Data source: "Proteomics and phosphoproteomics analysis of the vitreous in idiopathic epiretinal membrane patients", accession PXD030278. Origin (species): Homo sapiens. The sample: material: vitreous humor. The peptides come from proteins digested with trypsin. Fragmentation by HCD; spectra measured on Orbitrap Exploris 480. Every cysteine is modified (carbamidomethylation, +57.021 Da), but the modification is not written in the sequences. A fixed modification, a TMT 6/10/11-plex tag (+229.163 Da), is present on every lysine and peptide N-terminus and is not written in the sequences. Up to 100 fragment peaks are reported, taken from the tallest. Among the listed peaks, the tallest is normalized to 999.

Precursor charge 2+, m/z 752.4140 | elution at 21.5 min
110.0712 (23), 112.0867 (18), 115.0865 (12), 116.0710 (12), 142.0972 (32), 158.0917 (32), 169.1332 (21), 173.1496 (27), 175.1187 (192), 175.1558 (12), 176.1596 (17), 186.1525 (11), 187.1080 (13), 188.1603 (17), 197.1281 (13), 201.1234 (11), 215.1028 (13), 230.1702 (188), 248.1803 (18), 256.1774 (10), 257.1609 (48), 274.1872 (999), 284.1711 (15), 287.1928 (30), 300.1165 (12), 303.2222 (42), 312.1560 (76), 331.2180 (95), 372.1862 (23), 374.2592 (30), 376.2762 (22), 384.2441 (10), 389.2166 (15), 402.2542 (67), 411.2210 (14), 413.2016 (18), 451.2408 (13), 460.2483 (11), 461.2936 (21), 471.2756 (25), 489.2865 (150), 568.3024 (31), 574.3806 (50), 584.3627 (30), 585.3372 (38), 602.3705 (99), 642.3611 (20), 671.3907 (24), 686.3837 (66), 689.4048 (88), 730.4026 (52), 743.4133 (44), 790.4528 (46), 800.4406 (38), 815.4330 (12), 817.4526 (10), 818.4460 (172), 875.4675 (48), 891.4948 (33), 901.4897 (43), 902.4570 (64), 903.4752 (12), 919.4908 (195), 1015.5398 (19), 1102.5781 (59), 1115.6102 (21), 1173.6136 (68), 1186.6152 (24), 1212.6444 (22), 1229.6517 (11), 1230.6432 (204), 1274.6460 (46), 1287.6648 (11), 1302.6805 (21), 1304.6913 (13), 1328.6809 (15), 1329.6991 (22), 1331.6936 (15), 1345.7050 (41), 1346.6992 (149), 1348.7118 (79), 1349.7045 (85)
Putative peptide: TASISETPVDVR (confidence 99%)
PTMs: only the fixed ones | Chemical formula: C61[13C]4H111N16[15N]O23 | Calculated monoisotopic mass: 1502.8143 Da | Error: -0.6 ppm | Bond coverage: 10 of 11 | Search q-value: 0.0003 | Cleavage: one end was not made by the enzyme
Assignments: 175.1187 [y1 +R]; 274.1872 [y2 +V]; 389.2166 [y3 +D]; 585.3372 [y5 +PV]; 686.3837 [y6 +T]; 815.4330 [y7 +E]; 902.4570 [y8 +S]; 1015.5398 [y9 +I]; 1102.5781 [y10 +S]; 1173.6136 [y11 +A]; 331.2180 [b1 +T]; 402.2542 [b2 +A]; 489.2865 [b3 +S]; 602.3705 [b4 +I]; 689.4048 [b5 +S]; 818.4460 [b6 +E]; 919.4908 [b7 +T]; 1115.6102 [b9 +PV]; 1230.6432 [b10 +D]; 1329.6991 [b11 +V]; 158.0917 [y1-NH3]; 256.1774 [y2-H2O]; 257.1609 [y2-NH3]; 372.1862 [y3-NH3]; 568.3024 [y5-NH3]; 384.2441 [b2-H2O]; 471.2756 [b3-H2O]; 584.3627 [b4-H2O]; 671.3907 [b5-H2O]; 800.4406 [b6-H2O]; 901.4897 [b7-H2O]; 1212.6444 [b10-H2O]; 303.2222 [a1]; 374.2592 [a2]; 461.2936 [a3]; 790.4528 [a6]; 891.4948 [a7]; 743.4133 [p-H2O 2+]; 169.1332 [internal PV-CO]; 187.1080 [internal VD-CO]; 197.1281 [internal PV]; 201.1234 [internal SI]; 215.1028 [internal VD]; 312.1560 [internal PVD]; 411.2210 [internal PVDV]; 413.2016 [internal TPVD]; 112.0867 [immonium R-NH3]; 230.1702 [cleaved tag]